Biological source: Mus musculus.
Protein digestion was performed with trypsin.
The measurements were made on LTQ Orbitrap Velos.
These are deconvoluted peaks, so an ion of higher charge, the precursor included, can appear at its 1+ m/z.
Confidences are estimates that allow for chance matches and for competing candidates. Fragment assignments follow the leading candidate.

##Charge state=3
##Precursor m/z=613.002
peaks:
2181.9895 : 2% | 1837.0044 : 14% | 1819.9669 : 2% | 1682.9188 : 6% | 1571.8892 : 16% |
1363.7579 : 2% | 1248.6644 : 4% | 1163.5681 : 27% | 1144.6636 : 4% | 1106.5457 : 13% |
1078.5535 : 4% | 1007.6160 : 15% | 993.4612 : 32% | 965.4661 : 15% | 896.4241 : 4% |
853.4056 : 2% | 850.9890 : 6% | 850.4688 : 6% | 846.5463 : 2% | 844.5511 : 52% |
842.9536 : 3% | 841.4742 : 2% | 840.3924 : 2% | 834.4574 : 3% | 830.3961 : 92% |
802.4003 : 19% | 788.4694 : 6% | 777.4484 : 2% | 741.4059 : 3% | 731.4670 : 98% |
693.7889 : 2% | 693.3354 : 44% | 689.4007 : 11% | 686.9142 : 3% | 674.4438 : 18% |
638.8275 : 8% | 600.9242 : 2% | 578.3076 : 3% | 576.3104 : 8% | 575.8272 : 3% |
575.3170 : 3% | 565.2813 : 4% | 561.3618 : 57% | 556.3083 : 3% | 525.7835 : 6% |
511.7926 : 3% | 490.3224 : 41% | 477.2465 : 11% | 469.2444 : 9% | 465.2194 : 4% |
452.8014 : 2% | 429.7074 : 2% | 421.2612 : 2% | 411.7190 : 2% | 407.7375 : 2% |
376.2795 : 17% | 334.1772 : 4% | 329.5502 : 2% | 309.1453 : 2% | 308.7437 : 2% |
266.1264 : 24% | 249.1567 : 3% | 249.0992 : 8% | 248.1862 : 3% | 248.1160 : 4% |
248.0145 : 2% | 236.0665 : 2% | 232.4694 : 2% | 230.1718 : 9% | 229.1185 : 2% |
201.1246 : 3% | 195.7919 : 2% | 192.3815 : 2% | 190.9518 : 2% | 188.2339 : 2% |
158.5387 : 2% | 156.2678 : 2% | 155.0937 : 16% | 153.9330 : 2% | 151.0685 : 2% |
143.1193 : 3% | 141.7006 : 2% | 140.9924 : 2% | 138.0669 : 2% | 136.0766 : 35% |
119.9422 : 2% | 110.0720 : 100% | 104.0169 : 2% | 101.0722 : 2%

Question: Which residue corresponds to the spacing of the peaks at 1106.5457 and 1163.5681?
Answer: The spacing of 57.0224 matches glycine (G), whose residue mass is 57.0215.

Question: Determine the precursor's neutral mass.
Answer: With 1.00728 as the proton mass, (m/z − 1.00728) × 3 = 1835.984 Da.

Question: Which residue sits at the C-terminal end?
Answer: Lysine, written K.

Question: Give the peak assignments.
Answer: imm. Q (101.0722), imm. H (110.0720), imm. Y (136.0766), internal ID-CO (201.1246), internal ID (229.1185), cleaved tag (230.1718), b2-H2O (248.1160), b2-NH3 (249.0992), b2 (266.1264), internal YLG (334.1772), y1 (376.2795), b4 (465.2194), y2 (490.3224), y3 (561.3618), b5 (578.3076), b11++ (638.8275), y4 (674.4438), b6 (693.3354), y5 (731.4670), y12-H2O++ (777.4484), a7 (802.4003), b7 (830.3961), y13-H2O++ (841.4742), y6 (844.5511), y13++ (850.4688), a8 (965.4661), b8 (993.4612), y7 (1007.6160), a9 (1078.5535), b9 (1106.5457), b10 (1163.5681), y12 (1571.8892), y13-NH3 (1682.9188), precursor (1837.0044)

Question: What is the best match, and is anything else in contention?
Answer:
  HQAQIDHYLGLANK(tmt) (0.99)

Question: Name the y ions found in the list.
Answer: y1, y2, y3, y4, y5, y6, y7, y12 and y13.

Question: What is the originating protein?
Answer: Reticulon-4 (Rtn4, Q99P72), residues 1128 to 1141.

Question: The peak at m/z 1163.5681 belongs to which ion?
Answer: The identity of the m/z 1163.5681 peak is b10: the first 10 residues (HQAQIDHYLG), charge 1+.